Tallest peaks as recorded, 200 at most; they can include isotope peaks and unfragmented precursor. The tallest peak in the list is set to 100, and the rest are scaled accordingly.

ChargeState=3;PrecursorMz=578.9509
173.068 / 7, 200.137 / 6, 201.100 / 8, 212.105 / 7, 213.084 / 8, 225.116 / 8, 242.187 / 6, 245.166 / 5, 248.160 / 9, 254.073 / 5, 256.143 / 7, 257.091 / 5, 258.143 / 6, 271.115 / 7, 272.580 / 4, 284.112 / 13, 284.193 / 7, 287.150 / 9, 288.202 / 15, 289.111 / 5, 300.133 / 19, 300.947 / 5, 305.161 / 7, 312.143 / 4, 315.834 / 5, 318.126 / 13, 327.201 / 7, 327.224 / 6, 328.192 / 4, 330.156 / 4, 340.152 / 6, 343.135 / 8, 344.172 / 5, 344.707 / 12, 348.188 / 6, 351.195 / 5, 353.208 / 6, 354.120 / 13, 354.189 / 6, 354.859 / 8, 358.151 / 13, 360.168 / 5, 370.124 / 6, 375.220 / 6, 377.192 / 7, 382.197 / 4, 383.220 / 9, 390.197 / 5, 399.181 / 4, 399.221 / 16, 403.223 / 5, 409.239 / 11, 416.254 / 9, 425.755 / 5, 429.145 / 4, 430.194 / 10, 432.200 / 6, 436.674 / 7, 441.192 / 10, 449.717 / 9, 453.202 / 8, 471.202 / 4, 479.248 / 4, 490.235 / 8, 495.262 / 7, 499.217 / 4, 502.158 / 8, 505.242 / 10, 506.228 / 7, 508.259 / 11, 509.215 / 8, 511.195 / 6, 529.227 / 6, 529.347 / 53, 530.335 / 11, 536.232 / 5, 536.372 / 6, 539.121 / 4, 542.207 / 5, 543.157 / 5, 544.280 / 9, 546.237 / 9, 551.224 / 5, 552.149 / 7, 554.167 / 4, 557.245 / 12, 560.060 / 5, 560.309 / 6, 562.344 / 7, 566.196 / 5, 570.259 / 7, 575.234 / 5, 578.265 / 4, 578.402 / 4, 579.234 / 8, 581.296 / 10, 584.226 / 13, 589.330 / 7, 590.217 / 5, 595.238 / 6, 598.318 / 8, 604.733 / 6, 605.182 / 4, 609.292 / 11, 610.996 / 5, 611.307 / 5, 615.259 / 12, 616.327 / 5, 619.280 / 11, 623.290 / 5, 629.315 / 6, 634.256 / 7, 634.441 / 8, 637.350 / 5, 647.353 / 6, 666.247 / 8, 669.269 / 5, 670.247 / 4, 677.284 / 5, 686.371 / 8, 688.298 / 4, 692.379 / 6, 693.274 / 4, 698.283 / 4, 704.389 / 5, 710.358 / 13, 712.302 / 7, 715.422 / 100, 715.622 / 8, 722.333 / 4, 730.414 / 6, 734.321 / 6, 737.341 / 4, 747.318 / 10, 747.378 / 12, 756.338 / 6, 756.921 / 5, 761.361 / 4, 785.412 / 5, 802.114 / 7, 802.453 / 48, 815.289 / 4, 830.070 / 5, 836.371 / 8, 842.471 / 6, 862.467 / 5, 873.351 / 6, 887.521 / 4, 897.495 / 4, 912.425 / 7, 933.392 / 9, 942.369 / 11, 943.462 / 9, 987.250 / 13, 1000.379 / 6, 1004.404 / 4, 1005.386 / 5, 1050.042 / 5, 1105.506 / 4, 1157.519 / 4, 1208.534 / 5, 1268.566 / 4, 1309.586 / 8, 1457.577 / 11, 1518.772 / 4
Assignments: y5 (715.42), y4 (529.35), y6 (802.45), y2 (288.20), b3 (318.13), b6-H2O (615.26), b7 (747.32), int LDSN (430.19), b5 (546.24), b8 (933.39), y3 (416.25), y6-NH3 (785.41)
Rank 1: STELDSNWSWLQLR (99%)
Molecular formula: C77H115N21O25
Calculated mass: 1733.8373 Da
Error: -3.7 ppm
Cleavages seen: 8 of 13
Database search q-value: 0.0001
Source protein: ADP-ribosylation factor GTPase-activating protein 2 (Arfgap2, Q3MID3)
Location: 65-78
Species: Rattus norvegicus

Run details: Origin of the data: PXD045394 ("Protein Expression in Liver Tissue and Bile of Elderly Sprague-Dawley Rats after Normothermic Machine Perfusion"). Derived from Rattus norvegicus. Recorded for this sample: strain: Sprague-Dawley; material: liver tissue. Protein cleavage by trypsin. Instrument = impact II.